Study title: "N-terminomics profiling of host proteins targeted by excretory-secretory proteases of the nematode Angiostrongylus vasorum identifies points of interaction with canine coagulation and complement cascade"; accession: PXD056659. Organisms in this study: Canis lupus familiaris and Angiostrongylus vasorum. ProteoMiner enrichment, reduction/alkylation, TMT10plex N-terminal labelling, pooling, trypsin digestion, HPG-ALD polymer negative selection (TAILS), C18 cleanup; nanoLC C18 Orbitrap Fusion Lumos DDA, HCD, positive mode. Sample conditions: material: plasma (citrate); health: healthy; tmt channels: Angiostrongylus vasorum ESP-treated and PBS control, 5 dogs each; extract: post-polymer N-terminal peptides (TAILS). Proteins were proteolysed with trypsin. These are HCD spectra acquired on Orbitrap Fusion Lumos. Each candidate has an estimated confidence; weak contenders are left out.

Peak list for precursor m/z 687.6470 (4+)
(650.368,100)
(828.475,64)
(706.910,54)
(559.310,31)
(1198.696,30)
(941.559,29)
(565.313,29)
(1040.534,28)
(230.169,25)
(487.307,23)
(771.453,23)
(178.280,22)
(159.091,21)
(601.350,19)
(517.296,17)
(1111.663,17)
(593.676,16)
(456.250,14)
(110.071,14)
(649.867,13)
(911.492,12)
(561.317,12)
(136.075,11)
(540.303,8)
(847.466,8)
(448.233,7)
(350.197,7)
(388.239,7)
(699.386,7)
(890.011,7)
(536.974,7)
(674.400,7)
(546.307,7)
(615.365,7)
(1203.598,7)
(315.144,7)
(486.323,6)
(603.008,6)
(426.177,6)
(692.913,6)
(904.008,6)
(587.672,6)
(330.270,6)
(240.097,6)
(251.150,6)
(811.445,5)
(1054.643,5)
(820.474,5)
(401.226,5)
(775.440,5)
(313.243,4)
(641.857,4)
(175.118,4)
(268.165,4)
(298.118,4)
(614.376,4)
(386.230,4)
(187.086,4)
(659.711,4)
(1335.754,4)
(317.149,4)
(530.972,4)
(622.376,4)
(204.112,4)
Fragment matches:
175.118: y1
448.233: y3
561.317: y4
674.400: y5
771.453: y6
386.230: y6^2
828.475: y7
941.559: y8
1054.643: y9
1111.663: y10
1198.696: y11
1335.754: y12
388.239: b2
487.307: b3
601.350: b4
650.368: b8^2
706.910: b9^2
775.440: b10^2
517.296: b10^3
546.307: b11^3
847.466: b12^2
565.313: b12^3
904.008: b13^2
603.008: b13^3
659.711: b15^3
811.445: y7-NH3
641.857: b8-NH3^2
251.150: internal IH
268.165: internal IGP
699.386: internal PEK(tmt)D
110.071: H immonium
230.169: whole tag
Candidate: (tmt)-SAVNPEK(tmt)DIHSGLIGPLLIC(cam)R
ID confidence: almost certain, 99%
Modifications: a TMT 6/10/11-plex tag on the N-terminus, a TMT 6/10/11-plex tag on K7 and carbamidomethylation on C20
Calculated mass: 2746.5570 Da
Error: +0.7 ppm
Explained intensity: 65%
Cleavages seen: 15 of 20
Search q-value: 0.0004
Peptide ends: one end was not made by the enzyme